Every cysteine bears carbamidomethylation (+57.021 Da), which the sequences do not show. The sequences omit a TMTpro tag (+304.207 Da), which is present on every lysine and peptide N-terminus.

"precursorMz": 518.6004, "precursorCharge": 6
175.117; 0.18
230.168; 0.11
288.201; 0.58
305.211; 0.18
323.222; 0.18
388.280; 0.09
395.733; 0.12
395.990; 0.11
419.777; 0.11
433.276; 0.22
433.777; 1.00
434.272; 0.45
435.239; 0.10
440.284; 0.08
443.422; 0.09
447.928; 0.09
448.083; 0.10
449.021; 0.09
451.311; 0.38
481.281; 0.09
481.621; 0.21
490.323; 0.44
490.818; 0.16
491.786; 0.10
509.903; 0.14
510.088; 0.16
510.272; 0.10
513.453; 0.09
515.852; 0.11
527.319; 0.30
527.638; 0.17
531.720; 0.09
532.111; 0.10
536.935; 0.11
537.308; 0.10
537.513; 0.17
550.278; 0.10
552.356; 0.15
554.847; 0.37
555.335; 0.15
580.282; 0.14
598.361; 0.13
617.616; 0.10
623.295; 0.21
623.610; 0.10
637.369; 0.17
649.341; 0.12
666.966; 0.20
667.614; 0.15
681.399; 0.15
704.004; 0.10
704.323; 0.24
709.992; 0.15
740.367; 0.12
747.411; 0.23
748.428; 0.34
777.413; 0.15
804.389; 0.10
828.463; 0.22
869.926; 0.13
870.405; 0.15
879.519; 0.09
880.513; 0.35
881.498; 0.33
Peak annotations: 175.117 is y1; 305.211 is tag ion; 433.777 is b2++; 490.323 is b3++; 550.278 is y4; 554.847 is b4++; 580.282 is y14+++; 623.295 is y15+++; 649.341 is y5; 666.966 is y16+++; 709.992 is y17+++; 777.413 is y6; 804.389 is y13++; 869.926 is y14++
Call: EKLEMEMEAARHEHQVMLMR (prob. 0.99)
PTMs: only the fixed ones
Formula: C119[13C]14H222N34[15N]4O38S4
Monoisotopic mass: 3105.5841 Da
Mass error: -8.2 ppm
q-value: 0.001

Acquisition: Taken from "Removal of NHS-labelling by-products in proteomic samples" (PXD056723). Species listed for the study: Homo sapiens and Bos taurus. Enzyme used for proteolysis: trypsin. Data were collected with HCD fragmentation on Orbitrap Ascend.